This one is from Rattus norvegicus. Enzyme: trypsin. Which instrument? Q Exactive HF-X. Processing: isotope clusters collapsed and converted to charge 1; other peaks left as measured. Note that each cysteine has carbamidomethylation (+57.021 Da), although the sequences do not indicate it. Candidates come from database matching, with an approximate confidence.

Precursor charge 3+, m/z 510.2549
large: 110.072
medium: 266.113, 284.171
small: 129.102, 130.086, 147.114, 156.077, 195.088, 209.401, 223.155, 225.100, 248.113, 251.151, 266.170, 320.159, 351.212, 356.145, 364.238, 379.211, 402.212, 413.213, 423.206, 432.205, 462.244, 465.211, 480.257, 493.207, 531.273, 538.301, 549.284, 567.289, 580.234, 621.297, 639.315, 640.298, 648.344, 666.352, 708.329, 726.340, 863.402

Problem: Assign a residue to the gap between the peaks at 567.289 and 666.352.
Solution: For a gap of 99.063, the match is valine (V), with residue mass 99.068.

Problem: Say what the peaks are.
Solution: 147.114 (y1 +K), 284.171 (y2 +H), 413.213 (y3 +E), 639.315 (y5 +PE), 320.159 (y5(2+)), 726.340 (y6 +S), 863.402 (y7 +H), 432.205 (y7(2+)), 379.211 (b4), 480.257 (b5 +T), 567.289 (b6 +S), 666.352 (b7 +V), 402.212 (b8(2+) +H), 129.102 (y1-H2O), 130.086 (y1-NH3), 621.297 (y5-H2O), 708.329 (y6-H2O), 423.206 (y7-H2O(2+)), 248.113 (b3-H2O), 462.244 (b5-H2O), 549.284 (b6-H2O), 648.344 (b7-H2O), 351.212 (a4), 195.088 (int(GH)), 223.155 (int(HL-CO)), 225.100 (int(HS)), 251.151 (int(HL)), 356.145 (int(PEE)), 493.207 (int(PEEH)), 110.072 (H immonium)

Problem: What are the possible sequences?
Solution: AGHLTSVHSPEEHK (0.99)

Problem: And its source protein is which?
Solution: Neurocan core protein (Ncan, P55067), residues 1061 to 1074; the same sequence is also encoded elsewhere (other genes: 1).

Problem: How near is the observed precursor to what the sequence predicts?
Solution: Error -0.1 ppm vs. calculated m/z 510.2549.

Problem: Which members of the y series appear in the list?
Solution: y1, y2, y3, y5, y6 and y7.

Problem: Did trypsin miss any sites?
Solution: No.